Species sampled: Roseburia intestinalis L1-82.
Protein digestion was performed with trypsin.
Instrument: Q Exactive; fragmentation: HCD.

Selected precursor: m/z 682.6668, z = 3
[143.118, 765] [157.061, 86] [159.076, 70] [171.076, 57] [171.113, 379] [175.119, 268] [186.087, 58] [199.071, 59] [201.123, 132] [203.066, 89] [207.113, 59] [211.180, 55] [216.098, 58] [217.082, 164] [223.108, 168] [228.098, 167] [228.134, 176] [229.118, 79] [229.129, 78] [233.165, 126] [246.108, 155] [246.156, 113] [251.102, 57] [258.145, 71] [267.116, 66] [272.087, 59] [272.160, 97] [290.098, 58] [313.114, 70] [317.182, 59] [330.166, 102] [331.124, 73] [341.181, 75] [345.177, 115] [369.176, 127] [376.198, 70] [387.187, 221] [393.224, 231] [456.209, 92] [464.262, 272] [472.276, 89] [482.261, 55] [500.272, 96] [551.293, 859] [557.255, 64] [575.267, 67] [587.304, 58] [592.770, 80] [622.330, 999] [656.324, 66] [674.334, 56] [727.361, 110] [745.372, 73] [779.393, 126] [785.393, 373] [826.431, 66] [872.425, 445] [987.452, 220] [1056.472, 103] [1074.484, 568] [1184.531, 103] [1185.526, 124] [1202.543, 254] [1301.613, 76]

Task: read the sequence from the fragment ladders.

In neutral form, the 3+ precursor at m/z 682.6668 has a mass of 2044.979 Da.

With water plus a proton (19.018) as the starting point, the y ladder from the C-terminus reads:
y1 175.119: +156.101 = R
y2 246.156: +71.037 = A
y3 393.224: +147.068 = F
y4 464.262: +71.038 = A
y5 551.293: +87.031 = S
y6 622.330: +71.037 = A
y7 785.393: +163.063 = Y
y8 872.425: +87.032 = S
y9 987.452: +115.027 = D
y10 1074.484: +87.032 = S
y11 1202.543: +128.059 = Q
y12 1301.613: +99.070 = V
What remains between the final y ion and the whole peptide (MH+)? 744.37 = residues not identified by this step

Reading from the N-terminal end, the b series starts at a proton (1.007):
b2 171.113: +170.106 = possibly A + V, or G + L/I (order not shown)
b3 272.160: +101.047 = T
b4 387.187: +115.027 = D
b5 500.272: +113.085 = L/I
b6 587.304: +87.032 = S
b7 674.334: +87.030 = S
b8 745.372: +71.038 = A

Together the steps give (170.106 Da)TDLSSAVQSDSYASAFAR, with each open stretch written as its mass. L is written for L/I.

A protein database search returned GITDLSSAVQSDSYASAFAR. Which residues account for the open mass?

The gap of 170.106 is GI, calculated 170.106.
Its calculated mass is 2044.970 Da, and the precursor gives 2044.979.

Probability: 0.99
Fragment matches: 143.118 -> a_2 | 159.076 -> int SA | 171.113 -> b_2 | 175.119 -> y_1 | 199.071 -> int TD-H2O | 201.123 -> int LS | 203.066 -> int SD | 216.098 -> int QS | 217.082 -> int TD | 223.108 -> int SY-CO | 228.098 -> int SSA-H2O | 228.134 -> int VQ | 229.118 -> int DL | 229.129 -> y_2-NH3 | 246.108 -> int SSA | 246.156 -> y_2 | 251.102 -> int SY | 258.145 -> int SAV | 272.087 -> int SDS-H2O | 272.160 -> b_3 | 290.098 -> int SDS | 313.114 -> int QSD-H2O | 330.166 -> int ITD | 331.124 -> int QSD | 345.177 -> int SSAV | 369.176 -> b_4-H2O | 376.198 -> y_3-NH3 | 387.187 -> b_4 | 393.224 -> y_3 | 464.262 -> y_4 | 472.276 -> a_5 | 482.261 -> b_5-H2O | 500.272 -> b_5 | 551.293 -> y_5 | 587.304 -> b_6 | 592.770 -> y_11-H2O 2+ | 622.330 -> y_6 | 656.324 -> b_7-H2O | 674.334 -> b_7 | 727.361 -> b_8-H2O | 745.372 -> b_8 | 785.393 -> y_7 | 826.431 -> b_9-H2O | 872.425 -> y_8 | 987.452 -> y_9 | 1056.472 -> y_10-H2O | 1074.484 -> y_10 | 1184.531 -> y_11-H2O | 1185.526 -> y_11-NH3 | 1202.543 -> y_11 | 1301.613 -> y_12